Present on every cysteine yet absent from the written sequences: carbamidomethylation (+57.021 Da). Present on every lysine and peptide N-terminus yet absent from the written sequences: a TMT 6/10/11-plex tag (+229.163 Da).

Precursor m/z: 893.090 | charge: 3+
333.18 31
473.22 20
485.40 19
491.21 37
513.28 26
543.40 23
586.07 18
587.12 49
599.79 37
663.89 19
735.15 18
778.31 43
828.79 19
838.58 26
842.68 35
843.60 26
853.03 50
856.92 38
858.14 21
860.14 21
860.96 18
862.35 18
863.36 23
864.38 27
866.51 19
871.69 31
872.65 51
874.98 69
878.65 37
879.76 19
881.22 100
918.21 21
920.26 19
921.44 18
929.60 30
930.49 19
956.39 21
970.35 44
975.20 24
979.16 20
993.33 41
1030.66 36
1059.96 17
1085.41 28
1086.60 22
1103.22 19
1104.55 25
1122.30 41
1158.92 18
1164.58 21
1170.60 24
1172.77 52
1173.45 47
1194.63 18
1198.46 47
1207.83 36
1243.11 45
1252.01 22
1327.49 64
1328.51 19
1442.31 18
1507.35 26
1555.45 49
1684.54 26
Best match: VAIQEAEDLEDLEEEDEGTSAR
ID confidence: almost certain, 99%
Modified residues: only the fixed ones | Chemical formula: C107[13C]4H178N27[15N]O48 | Cleavages seen: 12 of 21 | Neutral mass: 2676.248 Da | Order not shown by the fragments: V1-I3, Q4-E7, D11-L12, D16-E17, G18-T19, S20-A21
Ions assigned: 333.18 -> y3; 491.21 -> y5; 735.15 -> y7; 864.38 -> y8; 993.33 -> y9; 1122.30 -> y10; 513.28 -> b3; 970.35 -> b7; 1085.41 -> b8; 543.40 -> b8^2; 1198.46 -> b9; 1327.49 -> b10; 778.31 -> b12^2; 1684.54 -> b13; 842.68 -> b13^2; 1172.77 -> b19^2; 1252.01 -> b21^2; 473.22 -> y5-H2O; 975.20 -> y9-H2O; 1243.11 -> b21-H2O^2; 1170.60 -> a9; 1086.60 -> b8 13C; 1328.51 -> b10 13C

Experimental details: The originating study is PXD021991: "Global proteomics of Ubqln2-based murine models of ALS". The study's record names Homo sapiens and Mus musculus. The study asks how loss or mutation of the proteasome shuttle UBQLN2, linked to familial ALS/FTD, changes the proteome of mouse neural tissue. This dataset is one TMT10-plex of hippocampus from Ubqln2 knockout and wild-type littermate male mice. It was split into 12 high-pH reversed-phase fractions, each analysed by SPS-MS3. The protein sample was treated with trypsin for digestion. How were the ions fragmented? By CID. Fragment m/z values are accurate only to about 0.5.